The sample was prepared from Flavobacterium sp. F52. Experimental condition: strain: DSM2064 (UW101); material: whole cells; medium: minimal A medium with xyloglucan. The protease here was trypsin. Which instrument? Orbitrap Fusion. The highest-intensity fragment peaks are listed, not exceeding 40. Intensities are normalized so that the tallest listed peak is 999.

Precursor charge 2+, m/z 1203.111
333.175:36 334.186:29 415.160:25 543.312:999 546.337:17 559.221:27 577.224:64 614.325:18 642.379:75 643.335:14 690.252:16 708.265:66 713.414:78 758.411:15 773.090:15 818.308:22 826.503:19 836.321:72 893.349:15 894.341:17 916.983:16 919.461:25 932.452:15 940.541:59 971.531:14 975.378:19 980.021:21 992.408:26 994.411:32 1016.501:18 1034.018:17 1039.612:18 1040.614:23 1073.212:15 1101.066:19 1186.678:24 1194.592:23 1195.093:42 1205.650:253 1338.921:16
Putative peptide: GFGDAEMQGVNLFVNLAVPIADK, probability 99%
Modifications: none
Molecular formula: C108H169N27O33S
Theoretical neutral mass: 2404.2097 Da
Share of listed intensity explained: 73%
Cleavages seen: 14 of 22
Peaks accounted for: 333.175 y3, 543.312 y5, 577.224 b6, 642.379 y6, 690.252 b7-H2O, 708.265 b7, 713.414 y7, 818.308 b8-H2O, 826.503 y8, 836.321 b8, 893.349 b9, 940.541 y9, 975.378 b10-NH3, 992.408 b10, 1039.612 y10, 1040.614 y10 M+1, 1101.066 y21 2+, 1186.678 y11, 1194.592 precursor-NH3 2+, 1195.093 precursor-NH3 2+ M+1